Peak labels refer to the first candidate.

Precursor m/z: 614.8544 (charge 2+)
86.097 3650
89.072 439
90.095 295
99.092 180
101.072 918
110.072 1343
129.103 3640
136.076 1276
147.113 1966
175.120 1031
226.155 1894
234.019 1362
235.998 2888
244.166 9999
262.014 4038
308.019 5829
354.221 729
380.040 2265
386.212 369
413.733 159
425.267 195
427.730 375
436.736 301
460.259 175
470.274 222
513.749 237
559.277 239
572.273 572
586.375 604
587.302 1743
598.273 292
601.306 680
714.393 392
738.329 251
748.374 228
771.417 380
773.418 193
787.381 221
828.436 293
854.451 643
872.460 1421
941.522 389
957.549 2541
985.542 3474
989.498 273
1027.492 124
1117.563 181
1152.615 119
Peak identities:
147.11 y1 +K
244.17 y2 +P
601.31 b6
714.39 b7 +L
771.42 b8 +G
386.21 b8²⁺
872.46 b9 +T
436.74 b9²⁺
985.54 b10 +I
129.10 y1-H2O
226.16 y2-H2O
854.45 b9-H2O
427.73 b9-H2O²⁺
957.55 a10
86.10 imm(L/I)
101.07 imm(Q)
Match: RASSQALGTIPK (confidence 0.99)
Modifications: none
Molecular formula: C52H93N17O17
Monoisotopic mass: 1227.6935 Da
Backbone bonds with an ion: 6 of 11
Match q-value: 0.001
Organism: Mus musculus
Observed mass: 1227.694 Da
Residues whose order the peaks leave open: R1-A6

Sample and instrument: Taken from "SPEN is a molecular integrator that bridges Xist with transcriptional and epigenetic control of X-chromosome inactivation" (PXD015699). Sampled organism(s): Mus musculus. Recorded for this sample: material: nuclear extract; extract: GFP-trap immunoprecipitate. Enzyme used for proteolysis: trypsin. Precursors were fragmented using HCD; instrument: Q Exactive HF-X.